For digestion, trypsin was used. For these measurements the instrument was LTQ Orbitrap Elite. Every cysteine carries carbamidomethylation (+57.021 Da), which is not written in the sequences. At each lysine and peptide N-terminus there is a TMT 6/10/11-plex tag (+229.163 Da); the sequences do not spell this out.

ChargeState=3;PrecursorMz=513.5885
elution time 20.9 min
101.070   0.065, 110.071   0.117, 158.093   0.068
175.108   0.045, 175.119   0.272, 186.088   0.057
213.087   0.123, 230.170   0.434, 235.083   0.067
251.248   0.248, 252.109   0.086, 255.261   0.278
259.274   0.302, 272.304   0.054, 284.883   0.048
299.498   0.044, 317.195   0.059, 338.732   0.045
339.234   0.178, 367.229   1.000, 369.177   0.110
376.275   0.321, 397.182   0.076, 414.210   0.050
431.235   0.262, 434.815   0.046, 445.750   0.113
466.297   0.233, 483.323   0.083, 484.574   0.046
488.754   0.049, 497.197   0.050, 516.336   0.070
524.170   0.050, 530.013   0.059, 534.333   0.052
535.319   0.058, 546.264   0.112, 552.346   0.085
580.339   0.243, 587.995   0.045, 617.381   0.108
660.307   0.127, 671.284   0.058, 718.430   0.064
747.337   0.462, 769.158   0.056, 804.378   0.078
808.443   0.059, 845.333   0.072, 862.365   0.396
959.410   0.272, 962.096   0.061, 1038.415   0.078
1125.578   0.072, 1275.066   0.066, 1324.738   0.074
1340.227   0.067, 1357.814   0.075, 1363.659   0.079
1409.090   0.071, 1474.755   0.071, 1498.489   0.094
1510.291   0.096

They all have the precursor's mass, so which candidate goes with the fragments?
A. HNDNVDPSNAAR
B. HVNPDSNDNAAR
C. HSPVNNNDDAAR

B fits best.

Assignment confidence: very strong
Fragment assignments: 367.229 (b1) | 747.337 (y7) | 230.170 (whole tag) | 862.365 (y8) | 959.410 (y9) | 175.119 (y1) | 431.235 (y4) | 580.339 (b3) | 466.297 (b2) | 339.234 (a1) | 660.307 (y6) | 213.087 (internal-PD) | 110.071 (immonium H) | 546.264 (y5) | 552.346 (a3) | 845.333 (y8-NH3) | 158.093 (y1-NH3) | 317.195 (y3) | 186.088 (internal-NA) | 414.210 (y4-NH3)